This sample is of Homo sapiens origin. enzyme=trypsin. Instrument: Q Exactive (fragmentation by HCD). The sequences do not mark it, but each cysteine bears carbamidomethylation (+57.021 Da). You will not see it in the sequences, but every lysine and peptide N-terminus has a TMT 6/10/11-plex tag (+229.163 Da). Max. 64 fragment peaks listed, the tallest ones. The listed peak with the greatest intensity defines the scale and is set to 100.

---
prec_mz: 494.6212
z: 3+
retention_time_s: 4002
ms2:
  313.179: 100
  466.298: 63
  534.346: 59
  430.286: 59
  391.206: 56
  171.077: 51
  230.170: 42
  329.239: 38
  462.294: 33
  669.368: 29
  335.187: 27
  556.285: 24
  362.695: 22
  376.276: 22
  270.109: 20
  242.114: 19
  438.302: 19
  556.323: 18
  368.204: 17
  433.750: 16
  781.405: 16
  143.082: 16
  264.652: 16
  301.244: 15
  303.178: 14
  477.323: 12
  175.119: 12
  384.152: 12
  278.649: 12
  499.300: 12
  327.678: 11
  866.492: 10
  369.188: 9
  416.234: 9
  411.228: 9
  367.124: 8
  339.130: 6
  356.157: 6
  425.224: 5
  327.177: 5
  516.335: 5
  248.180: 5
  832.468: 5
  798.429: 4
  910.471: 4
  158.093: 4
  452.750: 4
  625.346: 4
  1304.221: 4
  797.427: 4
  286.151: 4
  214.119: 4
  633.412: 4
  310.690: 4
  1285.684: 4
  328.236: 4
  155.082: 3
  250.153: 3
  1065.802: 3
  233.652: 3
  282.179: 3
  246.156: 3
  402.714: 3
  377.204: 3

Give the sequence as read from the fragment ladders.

For precursor m/z 494.6212 and charge 3+: neutral mass 1480.842 Da.

The y ions, taken from the C-terminus, build up from water plus a proton (19.018):
y1 376.276: +357.258 = K(+229.16)
y2 477.323: +101.047 = T
y3 534.346: +57.023 = G
y4 633.412: +99.066 = V
Remaining mass between the last y ion and MH+: 848.44 = an unresolved gap

Reading from the N-terminal end, the b series starts at a proton (1.007):
b1 329.239: +328.232 = V with the terminal +229.16
b2 466.298: +137.059 = H

b 466.298 plus y 633.412 differs from the neutral mass plus two protons by 383.15 = an unresolved gap

That gives VH<383.15>VGTK; these steps do not settle the rest.

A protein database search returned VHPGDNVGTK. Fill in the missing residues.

383.15: PGDN, 383.144 by calculation
Total: 1480.840 Da calculated, 1480.842 Da from the precursor.

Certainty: very high, 99%
Peak annotations: cleaved tag at 230.170, b2(2+) at 233.652, internal-PGD at 270.109, b3(2+) at 282.179, a1 at 301.244, b4(2+) at 310.690, b1 at 329.239, b5(2+) at 368.204, y1 at 376.276, internal-PGDN at 384.152, b6(2+) at 425.224, a2 at 438.302, b2 at 466.298, y2 at 477.323, y3-18 at 516.335, y3 at 534.346, y4 at 633.412